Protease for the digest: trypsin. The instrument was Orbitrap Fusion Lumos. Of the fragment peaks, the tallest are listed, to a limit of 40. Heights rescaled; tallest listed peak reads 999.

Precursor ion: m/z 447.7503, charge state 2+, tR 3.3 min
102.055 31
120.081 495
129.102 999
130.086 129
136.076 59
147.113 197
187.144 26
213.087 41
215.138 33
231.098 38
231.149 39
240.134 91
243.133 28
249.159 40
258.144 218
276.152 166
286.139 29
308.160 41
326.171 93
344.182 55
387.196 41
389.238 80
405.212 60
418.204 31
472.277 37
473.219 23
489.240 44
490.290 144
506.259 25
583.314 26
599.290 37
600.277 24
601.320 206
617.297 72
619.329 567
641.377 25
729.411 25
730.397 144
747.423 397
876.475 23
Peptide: FKETIEK
Assignment confidence: 0.99
Mods: none
Chemical formula: C41H67N9O13
Precursor error: +0.2 ppm
Intensity explained: 87%
Backbone bonds with an ion: 6 of 6
Stretches of unproven order: none
Interpreted peaks: 147.11 = y1, 276.15 = y2, 389.24 = y3, 490.29 = y4, 619.33 = y5, 747.42 = y6, 405.21 = b3, 506.26 = b4, 129.10 = y1-H2O, 130.09 = y1-NH3, 258.14 = y2-H2O, 472.28 = y4-H2O, 601.32 = y5-H2O, 729.41 = y6-H2O, 730.40 = y6-NH3, 187.14 = internal TI-CO, 213.09 = internal ET-H2O, 215.14 = internal TI, 231.10 = internal ET, 243.13 = internal IE, 326.17 = internal ETI-H2O, 344.18 = internal ETI, 102.06 = Imm-E, 120.08 = Imm-F